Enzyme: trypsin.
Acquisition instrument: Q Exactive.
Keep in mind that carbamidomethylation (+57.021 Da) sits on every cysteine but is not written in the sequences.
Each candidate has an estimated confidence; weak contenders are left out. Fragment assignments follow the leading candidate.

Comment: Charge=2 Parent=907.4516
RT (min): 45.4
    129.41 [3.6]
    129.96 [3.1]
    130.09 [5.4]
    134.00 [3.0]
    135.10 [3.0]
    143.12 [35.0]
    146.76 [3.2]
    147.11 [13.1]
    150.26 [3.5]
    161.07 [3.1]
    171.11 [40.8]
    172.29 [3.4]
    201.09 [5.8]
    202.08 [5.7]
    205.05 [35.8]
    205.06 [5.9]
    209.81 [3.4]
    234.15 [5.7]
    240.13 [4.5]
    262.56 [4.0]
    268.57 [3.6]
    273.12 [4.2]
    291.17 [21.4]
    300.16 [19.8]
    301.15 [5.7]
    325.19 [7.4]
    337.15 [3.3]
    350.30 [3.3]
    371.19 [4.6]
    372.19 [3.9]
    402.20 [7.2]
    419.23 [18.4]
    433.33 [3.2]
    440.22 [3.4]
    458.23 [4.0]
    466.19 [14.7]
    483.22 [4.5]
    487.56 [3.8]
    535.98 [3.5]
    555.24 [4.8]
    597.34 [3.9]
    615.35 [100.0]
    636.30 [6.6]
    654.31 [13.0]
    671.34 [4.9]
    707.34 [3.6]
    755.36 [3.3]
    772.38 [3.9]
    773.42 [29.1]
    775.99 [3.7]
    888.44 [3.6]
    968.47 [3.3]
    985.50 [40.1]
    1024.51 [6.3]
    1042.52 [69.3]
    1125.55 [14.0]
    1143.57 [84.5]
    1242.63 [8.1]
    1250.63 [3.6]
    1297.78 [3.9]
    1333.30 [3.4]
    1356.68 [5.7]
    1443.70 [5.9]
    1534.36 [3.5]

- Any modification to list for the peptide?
  No reportable modification.

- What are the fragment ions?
  130.09 is y1-17; 143.12 is a2; 147.11 is y1; 171.11 is b2; 201.09 is int(EA); 202.08 is int(SN); 234.15 is y2; 273.12 is int(ASN); 291.17 is y3; 300.16 is b3; 301.15 is int(SNV); 325.19 is int(PVQ); 371.19 is b4; 372.19 is int(ASNV); 402.20 is y4-17; 419.23 is y4; 440.22 is b5-18; 458.23 is b5; 555.24 is b6-17; 597.34 is y6-18; 615.35 is y6; 654.31 is b7-17; 671.34 is b7; 755.36 is b8-17; 772.38 is b8; 773.42 is y8; 888.44 is y9; 968.47 is y10-17; 985.50 is y10; 1024.51 is y11-18; 1042.52 is y11; 1125.55 is y12-18; 1143.57 is y12; 1242.63 is y13; 1356.68 is y14; 1443.70 is y15

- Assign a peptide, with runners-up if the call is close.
  GLEASNVTGPDGTPVQGSK
Chance of being right: 99%

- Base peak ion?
  mz=615.35; ion=y6; description=the last 6 residues (PVQGSK), charge 1+

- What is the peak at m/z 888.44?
  mz=888.44; ion=y9; description=the last 9 residues (DGTPVQGSK), charge 1+

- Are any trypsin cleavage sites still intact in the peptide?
  It has none.